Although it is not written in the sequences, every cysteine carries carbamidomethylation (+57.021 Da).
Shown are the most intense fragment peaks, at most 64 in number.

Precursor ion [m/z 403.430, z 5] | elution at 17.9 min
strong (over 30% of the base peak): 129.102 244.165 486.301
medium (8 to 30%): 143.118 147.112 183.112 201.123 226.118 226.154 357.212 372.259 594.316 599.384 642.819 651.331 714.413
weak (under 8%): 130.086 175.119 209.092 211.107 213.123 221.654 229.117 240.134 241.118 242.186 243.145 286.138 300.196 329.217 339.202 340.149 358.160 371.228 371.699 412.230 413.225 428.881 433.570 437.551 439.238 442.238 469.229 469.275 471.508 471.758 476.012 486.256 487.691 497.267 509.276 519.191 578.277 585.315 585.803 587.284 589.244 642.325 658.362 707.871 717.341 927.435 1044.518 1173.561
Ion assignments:
| m/z | ion |
|---|---|
| 147.112 | y1 +K |
| 244.165 | y2 +P |
| 372.259 | y3 +K |
| 486.301 | y4 +N |
| 599.384 | y5 +I |
| 300.196 | y5²⁺ |
| 714.413 | y6 +D |
| 594.316 | y10²⁺ |
| 658.362 | y11²⁺ +K |
| 242.186 | b2 +IK |
| 371.228 | b3 +E |
| 357.212 | b9³⁺ |
| 707.871 | b12²⁺ +TED |
| 129.102 | y1-H2O |
| 130.086 | y1-NH3 |
| 226.154 | y2-H2O |
| 469.275 | y4-NH3 |
| 413.225 | y7-H2O²⁺ |
| 585.315 | y10-H2O²⁺ |
| 585.803 | y10-NH3²⁺ |
| 340.149 | int(EVE-H2O) |
| 358.160 | int(EVE) |
| 486.256 | int(KEVE) |
Sequence: IKEVEVKKDTEDINKPK
Certainty: 0.99
Monoisotopic mass: 2012.1154 Da; Share of listed intensity explained: 57%; Cleavages seen: 11 of 16; Protein's organism: Homo sapiens; Stretches of unproven order: I1-K2, V4-V6, K8-D9, T10-E11

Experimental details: Sampled organism(s): Homo sapiens. Sample details: clinical group: histologically normal; time: fetal; material: testis; extract: basic reversed-phase peptide fractionation; method: basic reversed-phase fractionation, LTQ Orbitrap Elite; fraction: 10. Peptides were generated by digestion with trypsin. Ion dissociation was performed by HCD.